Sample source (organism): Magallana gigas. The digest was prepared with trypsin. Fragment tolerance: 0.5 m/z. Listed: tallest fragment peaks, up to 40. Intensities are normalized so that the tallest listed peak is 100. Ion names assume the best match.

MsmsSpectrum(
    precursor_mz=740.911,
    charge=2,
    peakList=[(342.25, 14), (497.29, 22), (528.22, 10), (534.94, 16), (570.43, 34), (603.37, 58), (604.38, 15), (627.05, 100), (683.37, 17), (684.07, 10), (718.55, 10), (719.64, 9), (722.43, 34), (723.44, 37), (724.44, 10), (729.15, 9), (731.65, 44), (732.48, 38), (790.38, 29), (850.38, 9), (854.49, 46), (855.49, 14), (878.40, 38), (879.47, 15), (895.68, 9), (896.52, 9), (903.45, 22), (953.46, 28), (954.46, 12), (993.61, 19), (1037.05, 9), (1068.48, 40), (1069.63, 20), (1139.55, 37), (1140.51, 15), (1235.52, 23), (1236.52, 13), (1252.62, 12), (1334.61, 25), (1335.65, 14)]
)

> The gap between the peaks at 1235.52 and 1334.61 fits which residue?
The gap is 99.09, which matches valine (V), residue mass 99.07.

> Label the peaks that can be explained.
342.25: b3
528.22: b5
534.94: y9(2+)
570.43: y10(2+)
603.37: y5
604.38: y5 13C
627.05: y11(2+)
683.37: y12(2+)
731.65: prec-18(2+)
850.38: a8
854.49: y7
855.49: y7 13C
878.40: b8
879.47: b8 13C
953.46: y8
954.46: y8 13C
1068.48: y9
1069.63: y9 13C
1139.55: y10
1140.51: y10 13C
1235.52: b11
1236.52: b11 13C
1252.62: y11
1334.61: b12
1335.65: b12 13C

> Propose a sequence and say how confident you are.
DILADVNHPFIVK (confident, 99%)

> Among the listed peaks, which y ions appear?
y5, y7, y8, y9, y10, y11 and y12.

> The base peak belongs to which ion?
The ion at m/z 627.05 is y11(2+), corresponding to the last 11 residues (LADVNHPFIVK), charge 2+.

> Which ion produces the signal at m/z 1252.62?
It is y11 at m/z 1252.62: the last 11 residues (LADVNHPFIVK), charge 1+.

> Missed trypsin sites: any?
Zero.